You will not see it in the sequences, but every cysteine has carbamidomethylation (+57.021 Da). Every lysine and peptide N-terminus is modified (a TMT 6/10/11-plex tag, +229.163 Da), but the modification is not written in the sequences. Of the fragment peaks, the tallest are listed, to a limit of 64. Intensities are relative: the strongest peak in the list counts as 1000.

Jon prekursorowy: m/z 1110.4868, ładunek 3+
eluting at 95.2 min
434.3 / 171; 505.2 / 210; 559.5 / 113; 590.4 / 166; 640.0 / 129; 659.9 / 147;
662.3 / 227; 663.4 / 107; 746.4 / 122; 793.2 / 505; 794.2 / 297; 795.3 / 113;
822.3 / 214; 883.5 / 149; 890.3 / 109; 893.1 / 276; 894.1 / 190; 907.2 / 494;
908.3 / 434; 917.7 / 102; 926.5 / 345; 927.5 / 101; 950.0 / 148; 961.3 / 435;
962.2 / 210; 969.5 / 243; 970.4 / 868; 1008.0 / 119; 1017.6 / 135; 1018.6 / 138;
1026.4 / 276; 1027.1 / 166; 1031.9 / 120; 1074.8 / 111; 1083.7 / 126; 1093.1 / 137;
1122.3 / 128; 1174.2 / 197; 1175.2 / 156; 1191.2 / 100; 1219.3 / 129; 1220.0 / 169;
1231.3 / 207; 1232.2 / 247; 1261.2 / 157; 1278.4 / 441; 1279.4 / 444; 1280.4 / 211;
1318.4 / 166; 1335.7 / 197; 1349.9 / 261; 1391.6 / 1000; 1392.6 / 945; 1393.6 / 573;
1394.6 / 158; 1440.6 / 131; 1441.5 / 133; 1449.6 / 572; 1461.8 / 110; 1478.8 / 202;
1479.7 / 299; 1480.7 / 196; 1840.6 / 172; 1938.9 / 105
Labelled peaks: y4 at 434.3 | y5 at 505.2 | y7 at 793.2 | y8 at 907.2 | y10 2+ at 559.5 | y11 at 1174.2 | y12 at 1231.3 | y13 at 1318.4 | y13 2+ at 659.9 | y18 2+ at 926.5 | y20 2+ at 1026.4 | y25 2+ at 1219.3 | b4 at 662.3 | b5 at 822.3 | b6 at 893.1 | b9 at 1122.3 | b11 at 1278.4 | b12 at 1391.6 | b13 at 1478.8 | y8-NH3 at 890.3 | b4 iso1 at 663.4 | y7 iso1 at 794.2 | b6 iso1 at 894.1 | y11 iso1 at 1175.2 | b11 iso1 at 1279.4 | b12 iso1 at 1392.6
Candidates:
* TSMICAGGDGVISSCNGDSGGPLNCQASDGR	99%
Modifications: only the fixed ones
Precursor error: +0.2 ppm
Cleavages seen: 15 of 30
Source protein: Chymotrypsin-like elastase family member 2A (CELA2A, P08217)
Protein's organism: Homo sapiens
Precursor neutral mass: 3328.439 Da
Stretches of unproven order: T1-I4, G7-D9, G10-V11, S14-D18, P22-L23, C25-Q26, S28-R31

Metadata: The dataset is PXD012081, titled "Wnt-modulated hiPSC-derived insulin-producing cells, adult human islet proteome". The sample derives from Homo sapiens. Proteins were subjected to digestion with trypsin. Spectra were acquired by CID fragmentation; the instrument was Orbitrap Fusion. Fragment masses are of low resolution, good to about 0.5 m/z.